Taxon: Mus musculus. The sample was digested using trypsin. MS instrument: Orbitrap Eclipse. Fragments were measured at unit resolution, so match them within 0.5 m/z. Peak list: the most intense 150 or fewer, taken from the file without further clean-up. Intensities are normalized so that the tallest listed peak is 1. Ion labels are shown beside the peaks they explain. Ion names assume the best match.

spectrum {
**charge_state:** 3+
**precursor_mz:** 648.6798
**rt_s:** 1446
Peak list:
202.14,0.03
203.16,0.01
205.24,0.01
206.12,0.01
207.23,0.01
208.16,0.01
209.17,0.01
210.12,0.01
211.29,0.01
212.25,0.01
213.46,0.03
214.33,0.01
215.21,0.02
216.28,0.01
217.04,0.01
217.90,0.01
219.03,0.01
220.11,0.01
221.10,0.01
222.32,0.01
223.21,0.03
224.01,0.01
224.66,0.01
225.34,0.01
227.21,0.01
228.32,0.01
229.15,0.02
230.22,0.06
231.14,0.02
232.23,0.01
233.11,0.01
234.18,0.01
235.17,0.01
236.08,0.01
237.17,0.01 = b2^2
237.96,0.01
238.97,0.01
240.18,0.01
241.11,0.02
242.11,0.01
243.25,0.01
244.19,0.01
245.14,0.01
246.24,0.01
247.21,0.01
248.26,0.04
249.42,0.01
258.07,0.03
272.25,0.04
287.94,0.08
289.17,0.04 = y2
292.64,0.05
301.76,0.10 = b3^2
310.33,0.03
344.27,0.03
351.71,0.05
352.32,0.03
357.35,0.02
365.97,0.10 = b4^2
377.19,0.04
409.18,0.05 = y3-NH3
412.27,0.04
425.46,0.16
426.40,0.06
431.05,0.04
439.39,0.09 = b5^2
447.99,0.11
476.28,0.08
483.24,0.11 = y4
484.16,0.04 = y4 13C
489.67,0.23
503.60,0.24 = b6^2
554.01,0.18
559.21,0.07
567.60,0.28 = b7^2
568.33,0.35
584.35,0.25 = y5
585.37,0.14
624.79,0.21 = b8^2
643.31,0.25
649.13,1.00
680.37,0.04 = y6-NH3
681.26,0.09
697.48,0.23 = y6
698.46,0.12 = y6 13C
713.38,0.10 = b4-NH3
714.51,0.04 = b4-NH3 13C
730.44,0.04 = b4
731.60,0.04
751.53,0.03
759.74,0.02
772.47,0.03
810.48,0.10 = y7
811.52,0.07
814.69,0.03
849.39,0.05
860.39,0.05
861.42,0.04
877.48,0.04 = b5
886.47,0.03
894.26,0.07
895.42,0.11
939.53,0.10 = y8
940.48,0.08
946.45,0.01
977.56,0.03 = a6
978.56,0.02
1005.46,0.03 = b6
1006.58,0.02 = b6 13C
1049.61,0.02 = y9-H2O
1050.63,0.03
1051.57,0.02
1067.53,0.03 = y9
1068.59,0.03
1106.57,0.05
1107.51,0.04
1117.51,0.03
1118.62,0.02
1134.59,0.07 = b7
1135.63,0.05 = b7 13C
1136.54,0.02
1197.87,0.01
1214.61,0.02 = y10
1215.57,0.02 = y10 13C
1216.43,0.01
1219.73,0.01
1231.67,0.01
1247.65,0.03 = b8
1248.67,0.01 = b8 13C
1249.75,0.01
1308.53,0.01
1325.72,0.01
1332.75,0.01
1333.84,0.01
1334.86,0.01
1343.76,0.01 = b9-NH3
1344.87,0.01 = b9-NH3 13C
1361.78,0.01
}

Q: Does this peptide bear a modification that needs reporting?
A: The answer is yes: a TMT 6/10/11-plex tag on the N-terminus.

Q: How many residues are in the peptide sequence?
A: Its length is 14 residues.

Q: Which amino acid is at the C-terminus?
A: That is arginine (R).

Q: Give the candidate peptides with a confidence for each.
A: [TMT6plex]-RSEQFQEILTGHNR
P(correct): 99%

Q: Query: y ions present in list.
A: y2, y4, y5, y6, y7, y8, y9 and y10.

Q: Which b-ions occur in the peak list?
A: b2, b3, b4, b5, b6, b7 and b8.